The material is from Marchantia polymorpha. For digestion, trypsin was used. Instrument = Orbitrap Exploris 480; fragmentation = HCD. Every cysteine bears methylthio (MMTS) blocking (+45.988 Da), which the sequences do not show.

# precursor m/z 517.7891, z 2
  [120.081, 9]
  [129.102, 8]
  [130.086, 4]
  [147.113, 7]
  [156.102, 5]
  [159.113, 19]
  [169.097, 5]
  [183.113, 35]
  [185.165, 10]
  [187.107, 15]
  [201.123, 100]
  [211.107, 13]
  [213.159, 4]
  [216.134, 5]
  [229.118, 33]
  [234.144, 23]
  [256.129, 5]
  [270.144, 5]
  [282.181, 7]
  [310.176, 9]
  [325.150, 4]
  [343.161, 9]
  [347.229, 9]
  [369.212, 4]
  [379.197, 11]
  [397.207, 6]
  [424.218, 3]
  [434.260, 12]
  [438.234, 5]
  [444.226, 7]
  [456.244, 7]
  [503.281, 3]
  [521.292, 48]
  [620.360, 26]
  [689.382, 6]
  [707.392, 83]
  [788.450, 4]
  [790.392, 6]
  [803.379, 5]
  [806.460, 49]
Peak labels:
y1-H2O: 129.10
y1-NH3: 130.09
y1: 147.11
internal-VS-CO: 159.11
internal-VS-H2O: 169.10
internal-VS: 187.11
a2: 201.12
b2-H2O: 211.11
y2-H2O: 216.13
b2: 229.12
y2: 234.14
b3-H2O: 310.18
y3: 347.23
b4-H2O: 397.21
y4: 434.26
y5-H2O: 503.28
y5: 521.29
y6: 620.36
y7-H2O: 689.38
y7: 707.39
y8-H2O: 788.45
y8: 806.46
Proposed sequence: EVVSVSSLSK
Confidence in the match: secure
Mods: none | Formula: C44H79N11O17 | Mass error: -1.8 ppm | Matched intensity: 78% | Bond coverage: 8 of 9 | Precursor neutral mass: 1033.564 Da